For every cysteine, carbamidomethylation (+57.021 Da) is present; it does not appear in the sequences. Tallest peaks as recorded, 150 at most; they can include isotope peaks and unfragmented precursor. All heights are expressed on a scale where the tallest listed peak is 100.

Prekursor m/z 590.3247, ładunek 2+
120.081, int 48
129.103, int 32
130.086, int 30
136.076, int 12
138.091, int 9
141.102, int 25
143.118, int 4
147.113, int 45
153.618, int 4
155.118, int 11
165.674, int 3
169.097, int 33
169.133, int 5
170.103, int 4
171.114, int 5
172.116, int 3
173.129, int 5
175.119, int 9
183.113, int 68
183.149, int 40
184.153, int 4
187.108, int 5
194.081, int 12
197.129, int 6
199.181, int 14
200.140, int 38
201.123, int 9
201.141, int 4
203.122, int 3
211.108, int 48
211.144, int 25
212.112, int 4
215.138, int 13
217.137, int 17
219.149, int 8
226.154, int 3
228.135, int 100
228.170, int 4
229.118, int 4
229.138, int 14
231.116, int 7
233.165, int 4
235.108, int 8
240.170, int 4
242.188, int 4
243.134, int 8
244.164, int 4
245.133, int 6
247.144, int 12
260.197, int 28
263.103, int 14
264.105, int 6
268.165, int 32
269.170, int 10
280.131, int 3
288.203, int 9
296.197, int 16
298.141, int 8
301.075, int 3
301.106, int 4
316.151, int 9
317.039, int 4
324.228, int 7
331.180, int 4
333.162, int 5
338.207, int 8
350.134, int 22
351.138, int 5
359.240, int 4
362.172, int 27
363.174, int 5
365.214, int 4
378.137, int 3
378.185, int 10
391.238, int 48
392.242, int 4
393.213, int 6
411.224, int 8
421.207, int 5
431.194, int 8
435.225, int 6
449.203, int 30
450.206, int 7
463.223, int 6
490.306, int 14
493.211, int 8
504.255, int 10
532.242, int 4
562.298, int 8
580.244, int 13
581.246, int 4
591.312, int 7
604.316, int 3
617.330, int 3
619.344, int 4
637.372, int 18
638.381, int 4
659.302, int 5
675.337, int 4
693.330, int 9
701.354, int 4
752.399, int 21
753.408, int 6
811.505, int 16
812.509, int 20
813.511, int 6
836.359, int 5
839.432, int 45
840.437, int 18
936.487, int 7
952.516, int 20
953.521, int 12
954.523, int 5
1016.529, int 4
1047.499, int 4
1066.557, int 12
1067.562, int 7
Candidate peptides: {"LNLSDFVMIK": "high, 99%"}
Mods: none; Chemical formula: C54H90N12O15S; Calculated monoisotopic mass: 1178.6369 Da; Mass error: -1.8 ppm; Matched intensity: 51%
Assignments: y(1) = 147.11 | y(2) = 260.20 | y(3) = 391.24 | y(4) = 490.31 | y(5) = 637.37 | y(6) = 752.40 | y(7) = 839.43 | y(8) = 952.52 | y(9) = 1066.56 | b(2) = 228.14 | y(1)-H2O = 129.10 | y(1)-NH3 = 130.09 | y(2)-H2O = 242.19 | b(2)-NH3 = 211.11 | b(4)-NH3 = 411.22 | a(2) = 200.14 | int LSD-H2O = 298.14 | int LSD = 316.15 | int SDF = 350.13 | int DFV = 362.17 | int FVM = 378.19 | int SDFV = 449.20 | int DFVM = 493.21 | immonium F = 120.08 | a(2) 13C = 201.14 | b(2)-NH3 13C = 212.11 | b(2) 13C = 229.14 | int SDF 13C = 351.14 | int DFV 13C = 363.17 | y(3) 13C = 392.24 | int SDFV 13C = 450.21 | y(5) 13C = 638.38 | y(6) 13C = 753.41 | y(7) 13C = 840.44 | y(8) 13C = 953.52 | y(8) 13C2 = 954.52 | y(9) 13C = 1067.56

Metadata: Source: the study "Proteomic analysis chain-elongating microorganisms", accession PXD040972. The sample: organism: Clostridium kluyveri-dominated enrichment culture; material: cell pellet; medium: mineral medium. The proteins underwent trypsin digestion. Acquisition: HCD on Q Exactive.